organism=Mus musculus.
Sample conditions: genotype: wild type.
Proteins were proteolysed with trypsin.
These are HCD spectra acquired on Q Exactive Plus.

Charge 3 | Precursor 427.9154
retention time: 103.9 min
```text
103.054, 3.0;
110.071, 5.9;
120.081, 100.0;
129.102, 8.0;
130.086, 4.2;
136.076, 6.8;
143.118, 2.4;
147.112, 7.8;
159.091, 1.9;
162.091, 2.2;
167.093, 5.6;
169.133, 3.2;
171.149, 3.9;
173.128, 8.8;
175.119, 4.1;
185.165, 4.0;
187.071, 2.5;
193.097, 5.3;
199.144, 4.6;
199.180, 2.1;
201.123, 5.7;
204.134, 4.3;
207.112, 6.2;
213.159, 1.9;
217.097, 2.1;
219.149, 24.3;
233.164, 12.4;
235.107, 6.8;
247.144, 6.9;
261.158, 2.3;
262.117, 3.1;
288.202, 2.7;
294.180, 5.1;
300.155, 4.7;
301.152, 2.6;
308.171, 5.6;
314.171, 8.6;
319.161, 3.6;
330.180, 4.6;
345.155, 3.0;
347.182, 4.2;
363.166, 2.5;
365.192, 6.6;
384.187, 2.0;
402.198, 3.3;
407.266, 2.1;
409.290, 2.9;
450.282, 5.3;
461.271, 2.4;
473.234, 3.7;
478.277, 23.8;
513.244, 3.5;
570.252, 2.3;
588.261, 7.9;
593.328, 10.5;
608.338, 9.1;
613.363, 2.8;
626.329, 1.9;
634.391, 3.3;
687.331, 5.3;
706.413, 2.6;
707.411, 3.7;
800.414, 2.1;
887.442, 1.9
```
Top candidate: [Carbamidomethyl]-HLGLPVFNTVK
Certainty: 0.50
Lower-ranked matches: H[Carbamidomethyl]LGLPVFNTVK (prob. 0.20)
The peaks do not settle the modification site.
Ion assignments, assuming the first: 110.071 immonium H, 120.081 immonium F, 129.102 y(1)-H2O, 130.086 y(1)-NH3, 147.112 y(1), 167.093 a(1), 173.128 TV-CO internal, 201.123 TV internal, 219.149 VF-CO internal, 247.144 VF internal, 262.117 FN internal, 308.171 b(2), 345.155 FNT-H2O internal, 347.182 b(3)-H2O, 363.166 FNT internal, 365.192 b(3), 450.282 a(4), 461.271 y(4), 478.277 b(4), 608.338 y(5), 707.411 y(6)